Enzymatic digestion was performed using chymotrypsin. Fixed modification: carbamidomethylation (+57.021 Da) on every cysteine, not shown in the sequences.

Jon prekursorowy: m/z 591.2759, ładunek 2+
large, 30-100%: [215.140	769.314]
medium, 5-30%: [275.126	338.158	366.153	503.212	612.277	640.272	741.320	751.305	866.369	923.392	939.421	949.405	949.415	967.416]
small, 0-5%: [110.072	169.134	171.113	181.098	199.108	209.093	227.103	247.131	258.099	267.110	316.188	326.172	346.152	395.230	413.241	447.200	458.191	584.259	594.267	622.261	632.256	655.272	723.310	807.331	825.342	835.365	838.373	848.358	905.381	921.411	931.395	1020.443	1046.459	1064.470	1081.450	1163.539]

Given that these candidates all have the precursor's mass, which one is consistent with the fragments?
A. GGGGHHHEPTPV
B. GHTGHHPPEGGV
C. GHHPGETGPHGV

The peptide is GGGGHHHEPTPV (A). Matches (b and y ions) = 10 for A, 1 for B and 1 for C.

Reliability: near certain, 99%
Peaks accounted for: 110.072 imm(H) | 171.113 int. PT-28 | 181.098 int. PT-18 | 199.108 int. PT | 209.093 int. EP-18 | 215.140 y2 | 227.103 int. EP | 247.131 int. HH-28 | 267.110 int. HE | 275.126 int. HH | 316.188 y3 | 338.158 a5 | 366.153 b5 | 395.230 y4-18 | 413.241 y4 | 503.212 b6 | 612.277 a7 | 622.261 b7-18 | 640.272 b7 | 741.320 a8 | 751.305 b8-18 | 769.314 b8 | 838.373 a9 | 848.358 b9-18 | 866.369 b9 | 939.421 a10 | 949.405 b10-18 | 967.416 b10 | 1046.459 b11-18 | 1064.470 b11